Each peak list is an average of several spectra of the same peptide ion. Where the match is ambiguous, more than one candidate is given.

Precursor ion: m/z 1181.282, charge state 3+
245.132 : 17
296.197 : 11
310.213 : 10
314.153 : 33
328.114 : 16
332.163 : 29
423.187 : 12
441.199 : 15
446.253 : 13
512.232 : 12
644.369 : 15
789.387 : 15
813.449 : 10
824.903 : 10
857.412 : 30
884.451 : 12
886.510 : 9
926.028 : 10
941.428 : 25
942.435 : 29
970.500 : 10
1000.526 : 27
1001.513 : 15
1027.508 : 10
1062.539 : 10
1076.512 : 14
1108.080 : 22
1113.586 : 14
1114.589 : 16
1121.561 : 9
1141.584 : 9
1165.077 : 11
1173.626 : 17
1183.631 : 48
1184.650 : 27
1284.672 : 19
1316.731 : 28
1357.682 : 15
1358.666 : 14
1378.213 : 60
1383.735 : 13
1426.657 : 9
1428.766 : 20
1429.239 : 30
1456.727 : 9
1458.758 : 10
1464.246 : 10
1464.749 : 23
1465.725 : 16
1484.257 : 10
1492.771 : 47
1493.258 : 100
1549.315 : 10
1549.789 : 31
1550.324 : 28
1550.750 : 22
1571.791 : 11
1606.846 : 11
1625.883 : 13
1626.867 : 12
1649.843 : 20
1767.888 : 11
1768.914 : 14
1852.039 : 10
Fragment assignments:
- 644.369: y6
- 886.510: y8
- 1183.631: y11
- 1284.672: y12
- 1383.735: y13
- 1000.526: y18^2
- 1165.077: y21^2
- 1378.213: y25^2
- 1428.766: y26^2
- 1464.246: y27^2
- 1492.771: y28^2
- 1549.315: y29^2
- 245.132: b2
- 332.163: b3
- 1114.589: b11
- 1493.258: b28^2
- 314.153: b3-H2O
- 1484.257: b28-H2O^2
- 1626.867: b31-H2O^2
- 1184.650: y11 M+1
- 1464.749: y27^2 M+1
Assignment: MISLLGATPVMVDVDRDTLMVTPEAIESAITPR, secure
Modifications: none
Backbone bonds with an ion: 16 of 32
Order taken from the database: M1-I2, P9-M11, D13-D15, R16-M20, P23-A25, I26-E27, A29-R33

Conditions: The biological material was derived from Escherichia coli. Fragmentation: HCD.